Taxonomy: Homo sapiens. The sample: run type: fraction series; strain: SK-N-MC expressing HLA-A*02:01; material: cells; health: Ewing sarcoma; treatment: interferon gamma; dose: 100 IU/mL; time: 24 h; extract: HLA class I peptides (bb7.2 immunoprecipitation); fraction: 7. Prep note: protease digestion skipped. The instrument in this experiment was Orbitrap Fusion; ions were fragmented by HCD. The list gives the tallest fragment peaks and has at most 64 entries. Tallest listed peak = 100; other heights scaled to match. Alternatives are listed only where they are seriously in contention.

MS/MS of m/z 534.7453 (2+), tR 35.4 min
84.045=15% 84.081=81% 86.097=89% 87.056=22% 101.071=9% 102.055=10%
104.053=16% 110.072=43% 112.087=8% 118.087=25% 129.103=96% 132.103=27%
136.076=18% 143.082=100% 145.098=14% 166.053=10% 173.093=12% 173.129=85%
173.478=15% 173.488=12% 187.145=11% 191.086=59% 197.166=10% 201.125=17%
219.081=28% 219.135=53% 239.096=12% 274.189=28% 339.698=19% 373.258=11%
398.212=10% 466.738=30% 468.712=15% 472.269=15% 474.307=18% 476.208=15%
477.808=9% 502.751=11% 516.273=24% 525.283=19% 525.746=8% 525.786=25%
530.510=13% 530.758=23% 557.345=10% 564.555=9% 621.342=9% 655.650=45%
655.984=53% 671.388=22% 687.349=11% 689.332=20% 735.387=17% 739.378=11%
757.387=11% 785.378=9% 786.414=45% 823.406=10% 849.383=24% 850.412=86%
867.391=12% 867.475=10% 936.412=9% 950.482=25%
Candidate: SMDNM[Oxidation]TVRV
Match probability: 0.99
Competing matches: none found
Mods: oxidation on M5
Elemental formula: C41H73N13O16S2
Calculated mass: 1067.4740 Da
Precursor error: +1.9 ppm
Share of listed intensity explained: 27%
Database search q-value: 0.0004
Species: Homo sapiens
Measured neutral mass: 1067.476 Da
Ion assignments:
- imm N, 87.056
- imm M, 104.053
- imm R-NH3, 112.087
- y1+, 118.087
- a2+, 191.086
- b2+, 219.081
- y2+, 274.189
- y3+, 373.258
- y4+, 474.307
- b8++, 476.208
- precursor-CH4SO++, 502.751
- precursor-H2O++, 525.746
- y5-CH4SO+, 557.345
- y5+, 621.342
- y6-CH4SO+, 671.388
- y6+, 735.387
- y7-CH4SO+, 786.414
- y7+, 850.412